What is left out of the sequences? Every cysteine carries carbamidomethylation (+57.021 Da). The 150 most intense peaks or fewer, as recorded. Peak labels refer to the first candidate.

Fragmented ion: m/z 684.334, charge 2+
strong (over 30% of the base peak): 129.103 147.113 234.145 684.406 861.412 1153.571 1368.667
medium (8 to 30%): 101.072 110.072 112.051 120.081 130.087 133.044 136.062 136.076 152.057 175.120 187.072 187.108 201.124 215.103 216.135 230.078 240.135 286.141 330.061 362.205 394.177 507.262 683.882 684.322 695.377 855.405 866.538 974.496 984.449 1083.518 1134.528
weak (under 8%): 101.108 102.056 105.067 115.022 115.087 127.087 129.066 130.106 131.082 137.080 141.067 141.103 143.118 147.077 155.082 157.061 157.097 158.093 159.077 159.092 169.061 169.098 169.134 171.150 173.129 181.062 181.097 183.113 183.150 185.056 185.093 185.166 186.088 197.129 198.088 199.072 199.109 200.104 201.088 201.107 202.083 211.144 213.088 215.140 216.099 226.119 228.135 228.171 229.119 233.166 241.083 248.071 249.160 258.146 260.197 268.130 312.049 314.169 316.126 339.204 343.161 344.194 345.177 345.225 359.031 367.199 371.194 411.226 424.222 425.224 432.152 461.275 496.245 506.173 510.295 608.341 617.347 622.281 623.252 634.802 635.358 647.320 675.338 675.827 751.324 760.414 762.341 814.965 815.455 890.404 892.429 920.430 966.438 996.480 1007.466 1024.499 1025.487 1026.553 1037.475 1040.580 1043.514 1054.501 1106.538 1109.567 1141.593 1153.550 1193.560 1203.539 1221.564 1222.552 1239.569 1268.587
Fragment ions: y1 +K at 147.113, y2 +S at 234.145, y3 +C at 394.177, y4 +L at 507.262, y6 +ED at 751.324, y8 +FR at 1054.501, y9 +V at 1153.571, y10 +D at 1268.587, y10++ at 634.802, b2 +VD at 215.103, b3 +V at 314.169, b5 +FR at 617.347, b7 +ED at 861.412, b8 +L at 974.496, b9 +C at 1134.528, b10 +S at 1221.564, y1-H2O at 129.103, y1-NH3 at 130.087, y2-H2O at 216.135, y7-NH3 at 890.404, y8-NH3 at 1037.475, b10-H2O at 1203.539, a2 at 187.108, a9 at 1106.538, a10 at 1193.560, precursor-H2O++ at 675.338, precursor-NH3++ at 675.827, imm. K at 101.108, imm. E at 102.056, imm. F at 120.081, imm. C(cam) at 133.044, y1-H2O isotope at 130.106
Candidates, best first:
* VDVFREDLCSK (very strong)
Modified residues: only the fixed ones
Chemical formula: C58H94N16O20S
Monoisotopic mass: 1366.6551 Da
Explained intensity: 37%
Backbone bonds with an ion: 8 of 10
Protein's organism: Mus musculus
Measured neutral mass: 1366.653 Da

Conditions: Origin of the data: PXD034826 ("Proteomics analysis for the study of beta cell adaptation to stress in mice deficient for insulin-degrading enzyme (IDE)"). The sample was prepared from Mus musculus. Conditions of this sample: strain: NOD; material: pancreatic islets. The protease here was trypsin. Which instrument? timsTOF. Charge deconvolution was applied to those fragments whose charge was readable.